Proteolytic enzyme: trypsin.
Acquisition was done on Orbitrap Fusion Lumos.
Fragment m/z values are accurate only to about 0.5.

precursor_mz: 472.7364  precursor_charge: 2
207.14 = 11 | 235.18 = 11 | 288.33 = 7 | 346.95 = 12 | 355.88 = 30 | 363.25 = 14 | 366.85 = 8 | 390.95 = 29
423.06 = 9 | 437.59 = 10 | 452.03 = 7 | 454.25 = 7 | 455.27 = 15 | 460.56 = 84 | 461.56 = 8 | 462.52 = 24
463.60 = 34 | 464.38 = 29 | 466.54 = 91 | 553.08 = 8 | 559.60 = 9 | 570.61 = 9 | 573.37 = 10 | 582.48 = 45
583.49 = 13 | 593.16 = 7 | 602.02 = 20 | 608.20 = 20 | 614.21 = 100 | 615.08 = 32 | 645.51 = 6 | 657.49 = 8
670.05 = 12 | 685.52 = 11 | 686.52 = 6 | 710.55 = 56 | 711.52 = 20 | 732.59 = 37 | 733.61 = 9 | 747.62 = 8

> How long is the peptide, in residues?
The peptide is 7 residues long.

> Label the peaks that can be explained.
288.33 = y(2) +LR | 582.48 = y(4) +FM(ox) | 710.55 = y(5) +Q | 355.88 = y(5)²⁺ | 437.59 = y(6)²⁺ +Y | 235.18 = b(2) +AY | 363.25 = b(3) +Q | 657.49 = b(5) +FM(ox) | 207.14 = a(2) | 463.60 = prec-H2O²⁺ | 583.49 = y(4)+i | 711.52 = y(5)+i

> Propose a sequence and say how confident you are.
AYQFM(ox)LR
Match confidence: probable, 95%
Competing matches: none

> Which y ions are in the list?
y2, y4, y5 and y6.

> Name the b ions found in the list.
b2, b3 and b5.

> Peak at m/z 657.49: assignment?
The peak at m/z 657.49 belongs to b(5), i.e. the first 5 residues (AYQFM), charge 1+.